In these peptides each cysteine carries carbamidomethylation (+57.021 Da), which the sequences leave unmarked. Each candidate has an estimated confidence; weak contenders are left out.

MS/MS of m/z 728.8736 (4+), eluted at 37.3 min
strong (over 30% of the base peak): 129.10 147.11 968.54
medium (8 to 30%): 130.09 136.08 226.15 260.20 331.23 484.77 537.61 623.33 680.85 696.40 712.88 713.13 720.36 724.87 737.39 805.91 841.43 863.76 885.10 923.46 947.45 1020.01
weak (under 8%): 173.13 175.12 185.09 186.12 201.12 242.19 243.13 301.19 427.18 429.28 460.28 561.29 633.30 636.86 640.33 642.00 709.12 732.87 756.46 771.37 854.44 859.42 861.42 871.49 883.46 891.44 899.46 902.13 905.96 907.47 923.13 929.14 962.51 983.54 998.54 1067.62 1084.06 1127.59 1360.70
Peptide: KLEM(ox)DLKDLEAHIDSANKNRDEAIK
Estimated probability: 0.99
Alternatives: n/a
Molecular formula: C122H206N36O44S | Theoretical neutral mass: 2911.4709 Da | Bonds covered: 15 of 24 | Measured neutral mass: 2911.465 Da | Residues the ladder does not order: K1-L2, E3-D5, S15-D21
Ion assignments:
mz,ion
129.10,y1-H2O
130.09,y1-NH3
147.11,y1
242.19,b2
260.20,y2
331.23,y3
460.28,y4
537.61,y14+++
561.29,y15+++
623.33,y11++
633.30,b5
642.00,y17+++
680.85,y12++
712.88,prec-CH4SO++++
713.13,prec-CH4SO++++ iso1
720.36,b12++
737.39,y13++
805.91,y14++
841.43,y15++
861.42,b22+++
885.10,b23+++
905.96,y16++
962.51,y17++
1020.01,y18++
1084.06,y19++
1360.70,y12
Looks chimeric with: VKGDM(ox)DVSVPKVEGEMKVPDVDIKGPK, charge 4, m/z 728.88; its peaks: y3 301.19, y4 429.28, y7 756.46, y8 871.49, b9 947.45, y9 968.54, y10 1067.62

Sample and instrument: Organism(s): Homo sapiens. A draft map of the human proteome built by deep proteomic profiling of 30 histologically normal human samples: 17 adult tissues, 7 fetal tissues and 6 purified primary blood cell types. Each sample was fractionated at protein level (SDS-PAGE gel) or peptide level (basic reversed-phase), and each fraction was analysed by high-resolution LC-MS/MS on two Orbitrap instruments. Conditions of this sample: clinical group: histologically normal; time: fetal; material: heart; extract: basic reversed-phase peptide fractionation; method: basic reversed-phase fractionation, LTQ Orbitrap Elite; fraction: 02. The peptides result from digestion with trypsin. Fragmentation used: HCD.